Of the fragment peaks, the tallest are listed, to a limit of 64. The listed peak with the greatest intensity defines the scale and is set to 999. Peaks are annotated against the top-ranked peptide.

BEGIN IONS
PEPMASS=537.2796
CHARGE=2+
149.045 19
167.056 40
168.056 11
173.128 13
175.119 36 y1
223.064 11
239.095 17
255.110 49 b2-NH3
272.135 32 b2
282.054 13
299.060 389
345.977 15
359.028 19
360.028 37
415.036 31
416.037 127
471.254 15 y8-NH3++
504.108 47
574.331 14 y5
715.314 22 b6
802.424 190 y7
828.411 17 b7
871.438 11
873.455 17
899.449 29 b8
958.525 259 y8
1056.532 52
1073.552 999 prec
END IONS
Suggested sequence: DRPMNTLAR
Match confidence: firm, 99%
Elemental formula: C43H76N16O14S | Monoisotopic mass: 1072.5448 Da | Mass error: -0.1 ppm | Intensity explained: 66% | Cleavages seen: 6 of 8 | Organism: Trichoplusia ni | Observed mass: 1072.545 Da | Stretches of unproven order: P3-M4, N5-T6

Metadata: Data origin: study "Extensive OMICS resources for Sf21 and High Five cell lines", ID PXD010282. Organisms in this study: Spodoptera frugiperda and Trichoplusia ni. Conditions of this sample: strain: High Five; material: cells; extract: tryptic peptides, high pH reversed-phase prefractionated; method: MaxQuant Andromeda peak list, HCD FTMS. Protein digestion was performed with trypsin. Processing: isotope clusters collapsed and converted to charge 1; other peaks left as measured.